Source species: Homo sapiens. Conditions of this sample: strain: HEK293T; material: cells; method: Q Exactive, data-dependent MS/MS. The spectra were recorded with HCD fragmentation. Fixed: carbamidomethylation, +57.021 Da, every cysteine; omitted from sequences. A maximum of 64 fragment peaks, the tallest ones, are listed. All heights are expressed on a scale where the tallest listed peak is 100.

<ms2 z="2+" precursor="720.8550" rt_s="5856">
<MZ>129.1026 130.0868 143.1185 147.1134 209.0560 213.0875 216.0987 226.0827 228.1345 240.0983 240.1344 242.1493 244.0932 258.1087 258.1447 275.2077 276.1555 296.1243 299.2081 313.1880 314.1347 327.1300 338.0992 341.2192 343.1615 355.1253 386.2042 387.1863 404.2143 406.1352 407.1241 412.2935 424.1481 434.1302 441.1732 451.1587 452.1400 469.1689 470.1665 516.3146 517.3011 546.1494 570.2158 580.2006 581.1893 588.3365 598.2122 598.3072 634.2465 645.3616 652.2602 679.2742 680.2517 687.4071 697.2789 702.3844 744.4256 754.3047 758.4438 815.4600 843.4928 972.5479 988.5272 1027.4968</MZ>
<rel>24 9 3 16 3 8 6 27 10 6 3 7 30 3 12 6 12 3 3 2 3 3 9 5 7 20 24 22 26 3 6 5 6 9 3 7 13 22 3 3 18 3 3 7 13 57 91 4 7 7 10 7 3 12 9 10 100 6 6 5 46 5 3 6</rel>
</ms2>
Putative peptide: [-17.0265]-QNENEVGVAIQEK - 99%
Mods: cyclisation to pyroglutamate on the N-terminus
Chemical formula: C60H97N17O24
Calculated mass: 1439.6892 Da
Intensity explained: 85%
Bonds covered: 11 of 12
Protein match: Aldo-keto reductase family 1 member B1 (AKR1B1, P15121)
Location: 50-62
Taxon: Homo sapiens
Neutral mass: 1439.695 Da
Order not fixed by the main ion series: Q1-N2
Peak labels: 129.10 (y(1)-H2O) | 130.09 (y(1)-NH3) | 147.11 (y(1)) | 209.06 (b(2)-NH3) | 216.10 (NE-CO internal) | 226.08 (b(2)) | 228.13 (GVA internal) | 240.10 (QE-H2O internal) | 242.15 (IQ internal) | 244.09 (NE internal) | 258.11 (QE internal) | 258.14 (y(2)-H2O) | 276.16 (y(2)) | 313.19 (AIQ internal) | 327.13 (a(3)) | 338.10 (b(3)-NH3) | 341.22 (GVAI internal) | 343.16 (NEV internal) | 355.13 (b(3)) | 386.20 (y(3)-H2O) | 387.19 (y(3)-NH3) | 404.21 (y(3)) | 441.17 (a(4)) | 451.16 (b(4)-H2O) | 452.14 (b(4)-NH3) | 469.17 (b(4)) | 517.30 (y(4)) | 570.22 (a(5)) | 580.20 (b(5)-H2O) | 581.19 (b(5)-NH3) | 588.34 (y(5)) | 598.21 (b(5)) | 679.27 (b(6)-H2O) | 680.25 (b(6)-NH3) | 687.41 (y(6)) | 697.28 (b(6)) | 744.43 (y(7)) | 754.30 (b(7)) | 843.49 (y(8)) | 972.55 (y(9))